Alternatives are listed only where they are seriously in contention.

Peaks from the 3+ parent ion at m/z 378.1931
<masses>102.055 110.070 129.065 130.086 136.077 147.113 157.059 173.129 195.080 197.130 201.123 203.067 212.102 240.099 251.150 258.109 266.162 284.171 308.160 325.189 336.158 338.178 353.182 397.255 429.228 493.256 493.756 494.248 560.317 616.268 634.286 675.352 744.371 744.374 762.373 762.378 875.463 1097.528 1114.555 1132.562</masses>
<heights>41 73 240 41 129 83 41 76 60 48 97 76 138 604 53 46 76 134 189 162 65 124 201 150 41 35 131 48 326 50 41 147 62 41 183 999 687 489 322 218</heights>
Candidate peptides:
#1 EQLSDYIHK | 99%
Mods: none | Calculated monoisotopic mass: 1131.5560 Da | Mass error: +1.3 ppm | Cleavages seen: 7 of 8 | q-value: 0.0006 | Protein: Citrate synthase (LOC101500149, A0A1S3EKM3) | Position in protein: 333-341 | Taxon: Cicer arietinum | Order taken from the database: E1-Q2
Annotation: y1 (147.11) | y2 (284.17) | y3 (397.26) | y4 (560.32) | y5 (675.35) | y5^2+ (338.18) | y6 (762.38) | y7 (875.46) | b2 (258.11) | y1-17 (130.09) | y2-18 (266.16) | y6-18 (744.37) | y7-18^2+ (429.23) | y8-18^2+ (493.26) | b2-18 (240.10) | b3-18 (353.18) | a1 (102.06) | precursor (1132.56) | internal LS-28 (173.13) | internal LS (201.12) | internal SD (203.07) | internal IH (251.15) | immonium H (110.07) | immonium Y (136.08)

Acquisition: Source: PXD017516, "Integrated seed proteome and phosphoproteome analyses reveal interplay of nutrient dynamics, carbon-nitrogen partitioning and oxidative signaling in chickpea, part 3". The sample was sourced from Cicer arietinum. Protein cleavage by trypsin. Measurements were performed with TripleTOF 6600 as the instrument.